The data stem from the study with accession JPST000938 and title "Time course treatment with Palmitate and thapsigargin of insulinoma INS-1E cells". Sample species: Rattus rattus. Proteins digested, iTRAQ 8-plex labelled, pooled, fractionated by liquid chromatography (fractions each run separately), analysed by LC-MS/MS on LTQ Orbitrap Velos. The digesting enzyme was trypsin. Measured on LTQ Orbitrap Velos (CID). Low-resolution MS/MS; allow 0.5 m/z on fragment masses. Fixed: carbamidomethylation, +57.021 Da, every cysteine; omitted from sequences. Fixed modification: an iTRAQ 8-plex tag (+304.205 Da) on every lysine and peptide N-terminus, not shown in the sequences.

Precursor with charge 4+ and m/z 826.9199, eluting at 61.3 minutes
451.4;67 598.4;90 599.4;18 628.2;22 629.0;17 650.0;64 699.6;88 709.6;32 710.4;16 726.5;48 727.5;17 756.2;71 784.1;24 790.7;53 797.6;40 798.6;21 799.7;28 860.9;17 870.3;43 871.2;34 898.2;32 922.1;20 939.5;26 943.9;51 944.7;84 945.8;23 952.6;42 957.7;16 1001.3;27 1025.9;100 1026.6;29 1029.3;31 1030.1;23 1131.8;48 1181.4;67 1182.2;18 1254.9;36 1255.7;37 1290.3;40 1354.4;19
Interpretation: HGEEVTPEDVLSAAM[+15.9949]YPDVFAQFK
Certainty: 99%
PTMs: oxidation on M15; Calculated monoisotopic mass: 3303.6583 Da; Backbone bonds with an ion: 14 of 23; Source protein: Pyruvate carboxylase, mitochondrial (Pc, P52873)
Marked peaks: y1 (451.4), y2 (598.4), y2 isotope (599.4), b9^2 (650.0), b10^2 (699.6), y3 (726.5), y3 isotope (727.5), b11^2 (756.2), y4 (797.6), y4 isotope (798.6), b12^2 (799.7), b14^2 (870.3), y13^2 (898.2), b15^2 (943.9), y5 (944.7), y5 isotope (945.8), b6 (957.7), b16^2 (1025.9), b18^2 (1131.8), b19^2 (1181.4), b20^2 (1254.9), y8 (1255.7), b21^2 (1290.3), b22^2 (1354.4)